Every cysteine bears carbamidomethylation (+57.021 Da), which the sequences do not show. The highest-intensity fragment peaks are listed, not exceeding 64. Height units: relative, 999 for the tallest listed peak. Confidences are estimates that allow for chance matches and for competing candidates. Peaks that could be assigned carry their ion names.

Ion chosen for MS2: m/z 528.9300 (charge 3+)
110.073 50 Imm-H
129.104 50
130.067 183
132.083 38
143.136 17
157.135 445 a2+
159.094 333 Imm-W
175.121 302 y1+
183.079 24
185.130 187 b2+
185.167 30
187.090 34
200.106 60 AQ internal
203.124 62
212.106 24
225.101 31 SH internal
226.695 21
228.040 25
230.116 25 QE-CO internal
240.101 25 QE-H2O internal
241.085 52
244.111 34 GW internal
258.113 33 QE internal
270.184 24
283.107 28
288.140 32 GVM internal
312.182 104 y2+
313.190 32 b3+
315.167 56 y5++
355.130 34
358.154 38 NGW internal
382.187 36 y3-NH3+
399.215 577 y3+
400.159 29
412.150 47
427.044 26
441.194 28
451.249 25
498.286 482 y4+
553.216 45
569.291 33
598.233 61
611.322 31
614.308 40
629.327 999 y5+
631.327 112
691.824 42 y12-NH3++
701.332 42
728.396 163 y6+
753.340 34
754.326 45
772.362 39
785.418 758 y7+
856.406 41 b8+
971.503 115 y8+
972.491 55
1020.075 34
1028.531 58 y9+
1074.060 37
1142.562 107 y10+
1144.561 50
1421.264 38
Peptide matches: {"LAQENGWGVMVSHR isolated at M+1": "75%", "[Carbamyl]-LAQSNGWGVMVSHR": "15%"}

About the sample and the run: The sample was sourced from Homo sapiens. Digestion enzyme: trypsin. MS2 fragmentation method: HCD.